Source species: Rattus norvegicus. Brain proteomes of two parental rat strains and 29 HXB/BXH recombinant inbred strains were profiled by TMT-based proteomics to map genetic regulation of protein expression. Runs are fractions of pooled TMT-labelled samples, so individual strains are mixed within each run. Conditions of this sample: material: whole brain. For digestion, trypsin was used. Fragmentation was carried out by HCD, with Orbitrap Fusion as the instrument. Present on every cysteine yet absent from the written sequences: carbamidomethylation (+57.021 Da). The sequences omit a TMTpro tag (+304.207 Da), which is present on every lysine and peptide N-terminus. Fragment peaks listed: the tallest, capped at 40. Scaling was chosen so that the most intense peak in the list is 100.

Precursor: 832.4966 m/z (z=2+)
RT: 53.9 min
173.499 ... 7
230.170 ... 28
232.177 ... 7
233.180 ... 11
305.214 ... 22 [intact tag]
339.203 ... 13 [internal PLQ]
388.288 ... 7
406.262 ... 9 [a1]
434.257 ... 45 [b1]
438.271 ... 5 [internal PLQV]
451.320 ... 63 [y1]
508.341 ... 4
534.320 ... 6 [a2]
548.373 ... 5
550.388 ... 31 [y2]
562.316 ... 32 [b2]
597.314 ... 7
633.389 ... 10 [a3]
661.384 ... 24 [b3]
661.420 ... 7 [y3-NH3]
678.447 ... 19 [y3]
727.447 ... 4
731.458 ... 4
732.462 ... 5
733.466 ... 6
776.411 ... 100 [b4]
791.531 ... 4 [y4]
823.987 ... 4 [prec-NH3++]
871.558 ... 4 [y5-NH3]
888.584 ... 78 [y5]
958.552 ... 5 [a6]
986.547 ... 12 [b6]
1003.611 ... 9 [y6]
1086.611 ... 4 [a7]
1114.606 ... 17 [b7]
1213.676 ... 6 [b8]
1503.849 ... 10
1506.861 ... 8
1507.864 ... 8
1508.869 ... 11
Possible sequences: {"EQVDPLQVK": "secure"}
Mods: only the fixed ones
Error: -0.9 ppm
Explained intensity: 80%
Taxon: Rattus norvegicus